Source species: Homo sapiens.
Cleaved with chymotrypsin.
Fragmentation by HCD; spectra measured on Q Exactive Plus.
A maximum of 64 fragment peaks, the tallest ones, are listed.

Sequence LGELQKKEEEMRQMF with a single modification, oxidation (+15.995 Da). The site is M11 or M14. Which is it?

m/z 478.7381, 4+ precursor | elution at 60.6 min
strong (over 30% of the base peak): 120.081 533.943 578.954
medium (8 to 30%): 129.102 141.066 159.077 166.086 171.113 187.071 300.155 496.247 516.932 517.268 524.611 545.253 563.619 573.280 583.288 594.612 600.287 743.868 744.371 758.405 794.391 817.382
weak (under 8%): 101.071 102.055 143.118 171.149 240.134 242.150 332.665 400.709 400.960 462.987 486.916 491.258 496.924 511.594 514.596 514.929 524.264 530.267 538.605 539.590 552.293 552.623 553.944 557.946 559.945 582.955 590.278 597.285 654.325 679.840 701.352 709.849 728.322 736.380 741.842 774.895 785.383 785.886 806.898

M14 fits b12^3 at 491.258, b13^3 at 533.943 and b12^2 at 736.380; the alternative, M11, fails to. It sits on M14: LGELQKKEEEMRQM[+15.9949]F.

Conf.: 90%
Runners-up: LGELQKKEEEM[+15.9949]RQMF - 10%
Fragment matches for the first candidate:
- F immonium, 120.08
- b13^3, 533.94
- y1, 166.09
- y14^3, 600.29
- b3, 300.16
- b2, 171.11
- b14^3+i, 583.29
- internal EMRQ, 545.25
- E immonium, 102.06
- b12^3, 491.26
- a2, 143.12
- b14^3, 582.96
- b12^2, 736.38
- y12-CH4SO^2, 774.90
- Q immonium, 101.07
- y4, 597.29
- y12^2, 806.90
- y5, 728.32
- y11-NH3^2, 741.84